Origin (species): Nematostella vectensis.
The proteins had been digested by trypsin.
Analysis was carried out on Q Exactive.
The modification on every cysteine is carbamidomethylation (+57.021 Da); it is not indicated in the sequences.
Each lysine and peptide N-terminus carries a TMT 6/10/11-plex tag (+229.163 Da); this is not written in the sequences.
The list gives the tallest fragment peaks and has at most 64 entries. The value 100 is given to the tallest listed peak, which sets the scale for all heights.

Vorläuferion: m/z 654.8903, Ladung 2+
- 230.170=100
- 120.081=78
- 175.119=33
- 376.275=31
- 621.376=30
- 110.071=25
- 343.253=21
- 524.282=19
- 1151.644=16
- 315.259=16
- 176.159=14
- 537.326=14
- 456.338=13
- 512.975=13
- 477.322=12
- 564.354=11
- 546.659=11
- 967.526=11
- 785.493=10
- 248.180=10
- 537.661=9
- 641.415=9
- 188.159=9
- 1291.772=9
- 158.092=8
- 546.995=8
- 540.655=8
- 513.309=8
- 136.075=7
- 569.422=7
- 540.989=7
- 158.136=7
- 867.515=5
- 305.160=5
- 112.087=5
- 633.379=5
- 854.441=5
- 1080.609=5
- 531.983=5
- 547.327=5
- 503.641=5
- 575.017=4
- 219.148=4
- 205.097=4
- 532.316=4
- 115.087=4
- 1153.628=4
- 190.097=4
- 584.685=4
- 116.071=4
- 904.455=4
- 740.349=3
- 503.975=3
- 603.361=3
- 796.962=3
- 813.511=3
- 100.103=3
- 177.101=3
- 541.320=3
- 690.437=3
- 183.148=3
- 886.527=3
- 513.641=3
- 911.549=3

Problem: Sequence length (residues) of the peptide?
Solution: 9 amino acid residues.

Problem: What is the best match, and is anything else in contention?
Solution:
1. LLITDTTFR (prob. 0.99)

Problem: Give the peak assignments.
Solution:
m/z 112.087: immonium R-17
m/z 120.081: immonium F
m/z 158.092: y1-17
m/z 175.119: y1
m/z 230.170: whole tag
m/z 305.160: y2-17
m/z 315.259: a1
m/z 343.253: b1
m/z 456.338: b2
m/z 524.282: y4
m/z 569.422: b3
m/z 740.349: y6
m/z 785.493: b5

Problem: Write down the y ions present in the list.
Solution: y1, y4 and y6.

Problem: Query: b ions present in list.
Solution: b1, b2, b3 and b5.